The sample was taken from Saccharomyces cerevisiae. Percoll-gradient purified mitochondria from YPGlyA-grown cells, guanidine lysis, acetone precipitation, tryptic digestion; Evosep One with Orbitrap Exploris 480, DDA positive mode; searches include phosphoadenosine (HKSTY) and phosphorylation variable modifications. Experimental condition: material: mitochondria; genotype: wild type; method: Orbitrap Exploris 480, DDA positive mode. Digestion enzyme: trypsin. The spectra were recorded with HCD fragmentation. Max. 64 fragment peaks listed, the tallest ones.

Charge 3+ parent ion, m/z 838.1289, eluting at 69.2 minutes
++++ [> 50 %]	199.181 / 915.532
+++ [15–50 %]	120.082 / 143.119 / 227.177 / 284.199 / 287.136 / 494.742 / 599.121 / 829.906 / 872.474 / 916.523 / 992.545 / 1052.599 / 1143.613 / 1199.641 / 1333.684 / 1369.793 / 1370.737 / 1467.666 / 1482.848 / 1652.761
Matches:
* LLGSASAGIMEIAVFHPVDTISKR (90%)
PTMs: none; Elemental formula: C112H186N30O33S; Bond coverage: 7 of 23; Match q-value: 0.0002; Source protein: Mitochondrial GTP/GDP carrier protein 1 (GGC1, P38988); Measured neutral mass: 2511.365 Da; Order taken from the database: S4-S6, A7-E11, A13-F15, P17-R24
Annotation: 915.53 (y8), 1052.60 (y9), 1482.85 (y13), 992.55 (y18++), 227.18 (b2), 284.20 (b3), 1143.61 (b12), 199.18 (a2), 287.14 (internal ASAG), 120.08 (imm F)